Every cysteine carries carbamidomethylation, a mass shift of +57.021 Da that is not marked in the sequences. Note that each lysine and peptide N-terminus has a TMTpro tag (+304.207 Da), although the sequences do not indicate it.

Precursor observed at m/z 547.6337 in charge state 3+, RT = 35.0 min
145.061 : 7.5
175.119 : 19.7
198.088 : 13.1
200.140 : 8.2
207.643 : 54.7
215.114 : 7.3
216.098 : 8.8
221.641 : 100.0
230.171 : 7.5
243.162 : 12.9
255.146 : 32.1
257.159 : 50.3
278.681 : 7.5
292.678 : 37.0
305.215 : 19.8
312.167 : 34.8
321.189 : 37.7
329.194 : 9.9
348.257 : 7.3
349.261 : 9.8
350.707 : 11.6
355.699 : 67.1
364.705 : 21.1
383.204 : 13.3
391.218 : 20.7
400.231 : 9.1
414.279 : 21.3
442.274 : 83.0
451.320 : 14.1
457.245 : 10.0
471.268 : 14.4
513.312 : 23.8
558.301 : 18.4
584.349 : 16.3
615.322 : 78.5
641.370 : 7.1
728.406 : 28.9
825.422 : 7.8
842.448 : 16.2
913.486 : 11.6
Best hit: HAAGSANLGSAAGPR
Estimated probability: 99%
Could also be: none found
Mods: only the fixed ones; Molecular formula: C62[13C]7H114N22[15N]2O22; Bond coverage: 13 of 14; From protein: Leucine repeat adapter protein 25 (Fam89b, Q566R4); Organism: Rattus norvegicus
Assignments: 175.119 [y1] | 329.194 [y3] | 400.231 [y4] | 471.268 [y5] | 558.301 [y6] | 615.322 [y7] | 842.448 [y9] | 442.274 [b1] | 221.641 [b1^2] | 513.312 [b2] | 257.159 [b2^2] | 584.349 [b3] | 292.678 [b3^2] | 641.370 [b4] | 321.189 [b4^2] | 728.406 [b5] | 364.705 [b5^2] | 913.486 [b7] | 457.245 [b7^2] | 255.146 [y2-17] | 312.167 [y3-17] | 383.204 [y4-17] | 825.422 [y9-17] | 355.699 [b5-18^2] | 391.218 [b6-18^2] | 414.279 [a1] | 145.061 [int GS] | 198.088 [int AGS-18] | 216.098 [int AGS] | 305.215 [whole tag]

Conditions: Source organism: Rattus norvegicus. Enzyme used for proteolysis: trypsin. Peptides were fragmented with HCD and the spectra were recorded on Orbitrap Fusion.